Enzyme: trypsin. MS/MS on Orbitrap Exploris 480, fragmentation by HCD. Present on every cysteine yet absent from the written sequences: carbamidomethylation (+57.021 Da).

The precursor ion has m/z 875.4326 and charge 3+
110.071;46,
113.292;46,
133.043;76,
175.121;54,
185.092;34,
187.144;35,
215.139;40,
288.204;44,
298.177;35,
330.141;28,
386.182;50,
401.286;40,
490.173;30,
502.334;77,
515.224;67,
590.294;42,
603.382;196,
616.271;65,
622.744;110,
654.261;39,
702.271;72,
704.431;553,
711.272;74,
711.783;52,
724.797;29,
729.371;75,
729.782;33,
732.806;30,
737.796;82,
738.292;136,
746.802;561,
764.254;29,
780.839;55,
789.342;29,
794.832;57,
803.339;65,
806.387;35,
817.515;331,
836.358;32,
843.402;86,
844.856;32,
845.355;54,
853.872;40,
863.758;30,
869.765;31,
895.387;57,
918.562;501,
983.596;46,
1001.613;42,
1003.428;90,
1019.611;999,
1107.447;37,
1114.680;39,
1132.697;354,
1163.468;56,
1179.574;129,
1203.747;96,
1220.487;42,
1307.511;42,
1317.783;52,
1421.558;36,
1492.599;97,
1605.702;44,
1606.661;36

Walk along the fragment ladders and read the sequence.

The precursor, m/z 875.4326 with charge state 3+, has neutral mass 2623.276 Da.

y ions in order from the C-terminus, measured from water plus a proton (19.018):
y1 175.121: +156.103 = R
y2 288.204: +113.083 = L/I
y3 401.286: +113.082 = L/I
y4 502.334: +101.048 = T
y5 603.382: +101.048 = T
y6 704.431: +101.049 = T
y7 817.515: +113.084 = L/I
y8 918.562: +101.047 = T
y9 1019.611: +101.049 = T
y10 1132.697: +113.086 = L/I
y11 1203.747: +71.050 = A
y12 1317.783: +114.036 = N
The last y ion falls 1306.50 short of MH+, which corresponds to a gap, left open

b series read N-terminus first; origin at a proton (1.007):
b? 386.182: +385.175 = a gap, left open
b? 515.224: +129.042 = E
b? 616.271: +101.047 = T
b? 729.371: +113.100 = L/I
b? 843.402: +114.031 = N
b? 1003.428: +160.026 = C(+57.02)
b? 1163.468: +160.040 = C(+57.02)
b? 1220.487: +57.019 = G
b? 1307.511: +87.024 = S
b? 1421.558: +114.047 = N
b? 1492.599: +71.041 = A
b? 1605.702: +113.103 = L/I

Together the steps give [385.175]ETLNCCGSNALTTLTTTLLR, with each open stretch written as its mass. Leu and Ile weigh the same, so both are written L.

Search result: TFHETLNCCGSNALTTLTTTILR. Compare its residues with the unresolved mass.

385.175 Da is TFH, whose residues add up to 385.175.
Whole peptide: calculated 2623.273 Da, measured 2623.276.

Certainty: 99%
What each peak is:
| m/z | ion |
|---|---|
| 175.121 | y1 |
| 288.204 | y2 |
| 401.286 | y3 |
| 502.334 | y4 |
| 603.382 | y5 |
| 704.431 | y6 |
| 817.515 | y7 |
| 918.562 | y8 |
| 1019.611 | y9 |
| 1132.697 | y10 |
| 1203.747 | y11 |
| 1317.783 | y12 |
| 386.182 | b3 |
| 515.224 | b4 |
| 616.271 | b5 |
| 729.371 | b6 |
| 843.402 | b7 |
| 1003.428 | b8 |
| 1163.468 | b9 |
| 1220.487 | b10 |
| 1307.511 | b11 |
| 654.261 | b11(2+) |
| 1421.558 | b12 |
| 711.272 | b12(2+) |
| 1492.599 | b13 |
| 746.802 | b13(2+) |
| 1605.702 | b14 |
| 803.339 | b14(2+) |
| 853.872 | b15(2+) |
| 1001.613 | y9-18 |
| 1114.680 | y10-18 |
| 1179.574 | y21-18(2+) |
| 702.271 | b12-18(2+) |
| 737.796 | b13-18(2+) |
| 738.292 | b13-17(2+) |
| 794.832 | b14-17(2+) |
| 844.856 | b15-18(2+) |
| 845.355 | b15-17(2+) |
| 895.387 | b16-18(2+) |
| 869.765 | p-17(3+) |
| 187.144 | int TL-28 |
| 215.139 | int TL |
| 330.141 | int GSNA |
| 110.071 | immonium H |
| 133.043 | immonium C(cam) |